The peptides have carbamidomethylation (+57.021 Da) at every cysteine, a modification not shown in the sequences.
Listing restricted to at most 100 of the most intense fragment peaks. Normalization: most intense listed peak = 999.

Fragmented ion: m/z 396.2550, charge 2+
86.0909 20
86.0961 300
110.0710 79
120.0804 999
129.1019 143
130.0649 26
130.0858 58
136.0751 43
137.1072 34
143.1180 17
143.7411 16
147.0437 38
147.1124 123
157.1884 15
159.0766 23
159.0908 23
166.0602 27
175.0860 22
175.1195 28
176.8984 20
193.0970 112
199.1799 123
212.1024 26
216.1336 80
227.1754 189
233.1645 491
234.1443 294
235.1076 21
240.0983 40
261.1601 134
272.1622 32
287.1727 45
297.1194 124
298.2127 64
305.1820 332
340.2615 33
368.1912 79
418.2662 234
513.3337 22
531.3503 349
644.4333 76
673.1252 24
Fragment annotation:
y1 147.1124
y2 234.1443
y3 305.1820
y4 418.2662
y5 531.3503
y6 644.4333
b2 261.1601
y1-H2O 129.1019
y1-NH3 130.0858
y2-H2O 216.1336
y3-H2O 287.1727
a2 233.1645
int. AS 159.0766
int. LI-CO 199.1799
int. LI 227.1754
int. LAS 272.1622
int. ILA 298.2127
int. LIL 340.2615
imm(L/I) 86.0961
imm(F) 120.0804
Top candidate: FLILASK (99%)
Chemical formula: C39H66N8O9 | Theoretical neutral mass: 790.4953 Da | Precursor mass error: +0.2 ppm | Matched intensity: 83% | Bond coverage: 6 of 6 | From protein: Superkiller protein 3 (SKI3, P17883) | Location: 922-928 | Observed mass: 790.495 Da | Residues the ladder does not order: none

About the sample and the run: Source organism: Saccharomyces cerevisiae. Recorded for this sample: method: Orbitrap Fusion Lumos, C-terminal FLAG tag dataset. Cleaved with trypsin.